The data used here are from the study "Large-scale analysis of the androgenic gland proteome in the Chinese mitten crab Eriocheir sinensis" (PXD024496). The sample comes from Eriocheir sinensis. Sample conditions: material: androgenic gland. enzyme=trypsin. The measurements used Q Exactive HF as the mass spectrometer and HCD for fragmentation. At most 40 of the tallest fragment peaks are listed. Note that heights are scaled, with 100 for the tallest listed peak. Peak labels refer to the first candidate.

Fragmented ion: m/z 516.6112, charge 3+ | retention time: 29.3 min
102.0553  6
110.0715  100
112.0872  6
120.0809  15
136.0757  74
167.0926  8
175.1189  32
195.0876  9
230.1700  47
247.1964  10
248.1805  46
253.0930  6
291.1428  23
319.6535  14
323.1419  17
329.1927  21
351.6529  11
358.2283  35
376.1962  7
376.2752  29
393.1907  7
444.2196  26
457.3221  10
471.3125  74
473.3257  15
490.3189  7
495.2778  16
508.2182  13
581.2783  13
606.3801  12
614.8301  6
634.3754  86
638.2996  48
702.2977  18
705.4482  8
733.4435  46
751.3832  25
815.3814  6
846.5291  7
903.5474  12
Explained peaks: 110.0715 H immonium, 634.3754 b3, 136.0757 Y immonium, 471.3125 b2, 638.2996 y6-CH4SO, 230.1700 whole tag, 733.4435 b4, 358.2283 b1, 175.1189 y1, 444.2196 y4-CH4SO, 751.3832 y7-CH4SO, 291.1428 y5-CH4SO++, 329.1927 y3-CH4SO, 702.2977 y6, 323.1419 y5++, 495.2778 p-CH4SO+++, 319.6535 y6-CH4SO++, 581.2783 y5-CH4SO, 508.2182 y4, 903.5474 b6, 606.3801 a3, 351.6529 y6++, 195.0876 internal GH, 167.0926 internal GH-CO, 705.4482 a4, 393.1907 y3, 846.5291 b5, 815.3814 y7, 253.0930 internal HD, 112.0872 R-NH3 immonium
Peptide candidates:
  (tmt)-QLYVLGHDAM(ox)R (firm)
Mods: a TMT 6/10/11-plex tag on the N-terminus and oxidation on M10 | Calculated mass: 1546.8129 Da | Mass error: -0.7 ppm | Bond coverage: 9 of 10 | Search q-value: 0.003 | Precursor neutral mass: 1546.812 Da | Order not fixed by the main ion series: A9-M10